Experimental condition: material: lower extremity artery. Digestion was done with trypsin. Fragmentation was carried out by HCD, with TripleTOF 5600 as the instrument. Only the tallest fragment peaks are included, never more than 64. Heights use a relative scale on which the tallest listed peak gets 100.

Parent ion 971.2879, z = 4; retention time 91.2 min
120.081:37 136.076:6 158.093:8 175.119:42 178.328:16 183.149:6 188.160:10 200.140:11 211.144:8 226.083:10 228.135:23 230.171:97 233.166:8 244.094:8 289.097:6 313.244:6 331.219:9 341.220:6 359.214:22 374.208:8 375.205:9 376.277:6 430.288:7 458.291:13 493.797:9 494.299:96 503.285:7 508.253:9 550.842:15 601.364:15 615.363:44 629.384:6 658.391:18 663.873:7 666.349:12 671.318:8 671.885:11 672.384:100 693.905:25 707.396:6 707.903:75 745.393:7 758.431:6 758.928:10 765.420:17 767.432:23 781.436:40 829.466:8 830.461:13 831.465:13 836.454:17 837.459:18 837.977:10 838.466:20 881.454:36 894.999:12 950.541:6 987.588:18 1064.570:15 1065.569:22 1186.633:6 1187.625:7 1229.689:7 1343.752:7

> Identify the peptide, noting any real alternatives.
(tmt)-EVK(tmt)GDLENAFLNLVQC(cam)IQNK(tmt)PLYFADR [0.99]

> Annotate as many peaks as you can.
672.384 b8++, 230.171 whole tag, 494.299 b5++, 707.903 b9++, 615.363 b7++, 175.119 y1, 781.436 b10++, 120.081 immonium F, 881.454 y7, 228.135 internal LN, 359.214 b1, 987.588 b5, 550.842 b6++, 894.999 b12++, 200.140 internal LN-CO, 837.977 b11++, 226.083 internal EN-H2O, 375.205 internal FLN, 508.253 y4, 331.219 a1, 671.318 y5, 211.144 internal PL, 829.466 b11-NH3++, 158.093 y1-NH3, 374.208 internal PLY, 244.094 internal EN, 430.288 a2, 663.873 b8-NH3++, 1343.752 b8, 136.076 immonium Y, 341.220 internal LNL, 629.384 internal VK(tmt)GD, 289.097 internal QC(cam), 183.149 internal PL-CO

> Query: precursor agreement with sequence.
The m/z calculates to 971.2852, so the error is +2.7 ppm.

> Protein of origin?
Annexin A2 (ANXA2, P07355), residues 247 to 273.